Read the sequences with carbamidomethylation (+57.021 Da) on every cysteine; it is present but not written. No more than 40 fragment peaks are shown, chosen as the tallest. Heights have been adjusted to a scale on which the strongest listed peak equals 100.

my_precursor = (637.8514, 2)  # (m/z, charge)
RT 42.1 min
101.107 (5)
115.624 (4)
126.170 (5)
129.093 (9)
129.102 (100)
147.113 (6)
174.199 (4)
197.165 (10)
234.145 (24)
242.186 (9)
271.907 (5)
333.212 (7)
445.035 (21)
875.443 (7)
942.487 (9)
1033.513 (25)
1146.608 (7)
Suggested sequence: KLSAGDQELVSK (very strong)
Chemical formula: C54H95N15O20; Theoretical neutral mass: 1273.6878 Da; Mass error: +0.4 ppm; Explained intensity: 78%; Observed mass: 1273.688 Da; Order taken from the database: S3-A4, G5-L9
Identified fragments:
101.107 (5) <a1>
115.624 (4) <n/a>
126.170 (5) <n/a>
129.093 (9) <n/a>
129.102 (100) <y1-H2O>
147.113 (6) <y1>
174.199 (4) <n/a>
197.165 (10) <n/a>
234.145 (24) <y2>
242.186 (9) <b2>
271.907 (5) <n/a>
333.212 (7) <y3>
445.035 (21) <n/a>
875.443 (7) <y8>
942.487 (9) <b9>
1033.513 (25) <y10>
1146.608 (7) <y11>

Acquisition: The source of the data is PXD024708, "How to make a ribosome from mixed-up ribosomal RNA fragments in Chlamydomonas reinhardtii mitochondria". Species of origin: Chlamydomonas reinhardtii. Protease for the digest: trypsin. The spectra were recorded on Q Exactive.